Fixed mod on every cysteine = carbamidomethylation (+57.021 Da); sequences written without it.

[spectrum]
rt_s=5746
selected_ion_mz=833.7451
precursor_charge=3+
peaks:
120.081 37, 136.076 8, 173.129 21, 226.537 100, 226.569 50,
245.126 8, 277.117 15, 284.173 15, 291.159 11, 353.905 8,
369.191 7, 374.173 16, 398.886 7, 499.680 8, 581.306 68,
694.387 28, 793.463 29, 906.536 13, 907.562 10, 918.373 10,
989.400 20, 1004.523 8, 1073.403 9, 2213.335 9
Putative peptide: VTPFEWNDEAFEQLVIPAEHK
Certainty: highly likely
Mods: none
Monoisotopic mass: 2498.2118 Da
Error: +0.7 ppm
Explained intensity: 46%
Protein: Uncharacterized protein (FOMPIDRAFT_130886, S8DUT2)
Position in protein: 462-482
Precursor neutral mass: 2498.213 Da
Order not shown by the fragments: V1-Q13, P17-E19, H20-K21
Peak identities: immonium F (120.081); a2 (173.129); y2 (284.173); y5²⁺ (291.159); int(PFE) (374.173); y5 (581.306); y6 (694.387); y7 (793.463); y8 (906.536)

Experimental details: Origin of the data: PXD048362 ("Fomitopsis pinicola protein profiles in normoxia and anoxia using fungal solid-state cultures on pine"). Taxonomy: Fomitopsis pinicola. Peptides were generated by digestion with trypsin. The measurements were made on Orbitrap Exploris 480.